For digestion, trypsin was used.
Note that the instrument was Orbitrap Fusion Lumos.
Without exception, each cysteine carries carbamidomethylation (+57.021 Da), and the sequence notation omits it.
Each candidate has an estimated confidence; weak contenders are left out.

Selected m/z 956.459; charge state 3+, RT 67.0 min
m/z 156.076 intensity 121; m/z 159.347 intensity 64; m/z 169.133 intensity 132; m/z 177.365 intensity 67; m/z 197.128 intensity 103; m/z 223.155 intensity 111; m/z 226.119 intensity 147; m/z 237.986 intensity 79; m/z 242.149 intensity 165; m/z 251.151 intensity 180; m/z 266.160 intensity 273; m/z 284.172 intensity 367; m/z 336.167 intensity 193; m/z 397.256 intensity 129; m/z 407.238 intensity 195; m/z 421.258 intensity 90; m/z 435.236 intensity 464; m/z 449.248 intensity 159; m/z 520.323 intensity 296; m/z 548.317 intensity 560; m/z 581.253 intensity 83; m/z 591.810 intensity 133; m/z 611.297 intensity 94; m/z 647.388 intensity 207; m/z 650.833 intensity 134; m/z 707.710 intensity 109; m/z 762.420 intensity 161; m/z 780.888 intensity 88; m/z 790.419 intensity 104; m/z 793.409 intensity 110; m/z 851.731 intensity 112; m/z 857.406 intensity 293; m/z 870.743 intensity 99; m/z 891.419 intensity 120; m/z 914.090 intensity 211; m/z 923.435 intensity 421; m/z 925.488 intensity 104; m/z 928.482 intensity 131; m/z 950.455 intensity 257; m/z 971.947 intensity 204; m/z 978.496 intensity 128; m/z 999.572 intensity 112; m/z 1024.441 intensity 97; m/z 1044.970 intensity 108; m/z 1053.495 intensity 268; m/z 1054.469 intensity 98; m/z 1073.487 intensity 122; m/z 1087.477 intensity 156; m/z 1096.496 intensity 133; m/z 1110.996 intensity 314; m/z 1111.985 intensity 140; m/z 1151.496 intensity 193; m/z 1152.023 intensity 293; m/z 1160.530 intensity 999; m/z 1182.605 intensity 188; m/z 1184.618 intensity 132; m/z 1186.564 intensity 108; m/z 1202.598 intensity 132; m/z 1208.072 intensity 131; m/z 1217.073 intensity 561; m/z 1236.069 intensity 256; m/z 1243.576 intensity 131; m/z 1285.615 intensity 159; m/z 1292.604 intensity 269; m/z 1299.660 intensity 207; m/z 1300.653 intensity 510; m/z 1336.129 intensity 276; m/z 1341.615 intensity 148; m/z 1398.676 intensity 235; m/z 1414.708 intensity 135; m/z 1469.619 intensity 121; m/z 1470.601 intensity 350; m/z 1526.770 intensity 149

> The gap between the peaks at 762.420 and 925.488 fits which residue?
Between the peaks lies a gap of 163.068, matching tyrosine (Y), for which the residue mass is 163.063.

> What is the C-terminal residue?
Lysine, symbol K.

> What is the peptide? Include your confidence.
{"VPTHIVDYSEAEQTDEELREEIHK": "99%"}

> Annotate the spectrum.
169.133 = a2 | 197.128 = b2 | 223.155 = internal-HI-CO | 251.151 = internal-HI | 266.160 = y2-H2O | 284.172 = y2 | 336.167 = internal-PTH | 397.256 = y3 | 407.238 = a4 | 435.236 = b4 | 449.248 = internal-PTHI | 520.323 = a5 | 548.317 = b5 | 591.810 = y9²⁺ | 647.388 = b6 | 762.420 = b7 | 857.406 = y21³⁺ | 923.435 = y23³⁺ | 925.488 = b8 | 950.455 = p-H2O³⁺ | 971.947 = y16²⁺ | 1044.970 = y17-NH3²⁺ | 1053.495 = y17²⁺ | 1110.996 = y18²⁺ | 1152.023 = y19-NH3²⁺ | 1160.530 = y19²⁺ | 1182.605 = y9 | 1208.072 = y20-H2O²⁺ | 1217.073 = y20²⁺ | 1236.069 = b21²⁺ | 1285.615 = y21²⁺ | 1292.604 = b22²⁺ | 1336.129 = y22²⁺ | 1341.615 = b12 | 1398.676 = y11 | 1526.770 = y12